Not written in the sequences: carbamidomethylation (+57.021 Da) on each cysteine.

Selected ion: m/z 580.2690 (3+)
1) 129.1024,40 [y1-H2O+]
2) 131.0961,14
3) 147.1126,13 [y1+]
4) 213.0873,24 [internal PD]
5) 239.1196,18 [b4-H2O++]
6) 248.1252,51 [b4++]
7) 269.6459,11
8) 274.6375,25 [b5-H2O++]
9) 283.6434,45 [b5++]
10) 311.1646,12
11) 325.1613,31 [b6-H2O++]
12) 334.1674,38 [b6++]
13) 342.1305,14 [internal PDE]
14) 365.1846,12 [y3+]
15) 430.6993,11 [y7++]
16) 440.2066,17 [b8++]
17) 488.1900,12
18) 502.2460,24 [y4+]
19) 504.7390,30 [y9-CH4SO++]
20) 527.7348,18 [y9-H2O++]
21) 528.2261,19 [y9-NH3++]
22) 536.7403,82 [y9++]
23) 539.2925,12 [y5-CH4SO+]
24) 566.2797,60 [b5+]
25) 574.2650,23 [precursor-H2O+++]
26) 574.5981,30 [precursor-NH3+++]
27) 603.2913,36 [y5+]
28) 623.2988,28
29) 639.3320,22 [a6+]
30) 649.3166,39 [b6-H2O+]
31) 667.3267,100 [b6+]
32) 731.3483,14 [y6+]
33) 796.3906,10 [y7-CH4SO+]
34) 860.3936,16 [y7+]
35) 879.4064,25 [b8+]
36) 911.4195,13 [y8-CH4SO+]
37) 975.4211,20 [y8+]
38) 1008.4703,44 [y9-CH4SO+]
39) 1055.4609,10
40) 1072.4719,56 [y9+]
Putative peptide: RHNSATPDEQTHM(ox)AK
Reliability: 99%
Formula: C69H111N25O26S
Theoretical neutral mass: 1737.7853 Da
Error: -0.1 ppm
Source protein: Glycine dehydrogenase (decarboxylating) 1, mitochondrial (GLDP1, Q94B78)
Position in protein: 82-96
Protein's organism: Arabidopsis thaliana
Precursor neutral mass: 1737.785 Da

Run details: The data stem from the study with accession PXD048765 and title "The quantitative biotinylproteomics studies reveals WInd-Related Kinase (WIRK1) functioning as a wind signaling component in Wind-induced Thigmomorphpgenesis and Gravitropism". The origin of the sample is Arabidopsis thaliana. The sample: material: aerial parts; treatment: wind 4 m/s for 5 min; genotype: MKK1-TurboID transgenic. MS instrument: Orbitrap Fusion Lumos.